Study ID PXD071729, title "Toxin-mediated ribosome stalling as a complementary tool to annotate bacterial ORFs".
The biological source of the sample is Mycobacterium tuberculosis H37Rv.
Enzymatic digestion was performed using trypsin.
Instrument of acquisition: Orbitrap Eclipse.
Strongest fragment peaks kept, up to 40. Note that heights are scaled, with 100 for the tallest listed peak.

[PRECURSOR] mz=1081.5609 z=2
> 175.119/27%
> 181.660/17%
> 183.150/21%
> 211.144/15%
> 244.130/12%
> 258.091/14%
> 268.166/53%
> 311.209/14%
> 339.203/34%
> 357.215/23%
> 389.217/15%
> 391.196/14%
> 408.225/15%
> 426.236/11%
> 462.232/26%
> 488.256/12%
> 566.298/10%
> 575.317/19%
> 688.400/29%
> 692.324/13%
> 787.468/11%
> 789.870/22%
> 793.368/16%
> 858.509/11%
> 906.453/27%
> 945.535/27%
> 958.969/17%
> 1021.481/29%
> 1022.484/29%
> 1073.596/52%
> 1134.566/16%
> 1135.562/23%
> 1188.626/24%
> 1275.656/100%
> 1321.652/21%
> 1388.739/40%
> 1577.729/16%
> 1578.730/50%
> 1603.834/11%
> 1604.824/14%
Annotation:
175.119  y1
391.196  y3
462.232  y4
575.317  y5
688.400  y6
787.468  y7
858.509  y8
945.535  y9
1073.596  y11
1188.626  y12
1275.656  y13
1388.739  y14
1603.834  y16
357.215  b4
488.256  b5
268.166  b3-H2O
339.203  b4-H2O
244.130  TAA internal
1604.824  y16 iso1
Sequence: LTAAMASQISDGASAVLLASER
Estimated probability: 99%
Competing matches: nothing close
Modified residues: none
Formula: C90H156N26O33S
Monoisotopic mass: 2161.1049 Da
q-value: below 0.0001
Protein: Steroid 3-ketoacyl-CoA thiolase FadA6 (fadA6, I6XHJ3)
Protein positions: 256-277
Taxon: Mycobacterium tuberculosis
Likely also present: SSAPLGAPC[+57.0215]WIDLTTSDVDR/2 at m/z 1081.02, with y3 389.217, y6 692.324, y7 793.368, y8 906.453, y9 1021.481, y10 1134.566, y13 1577.729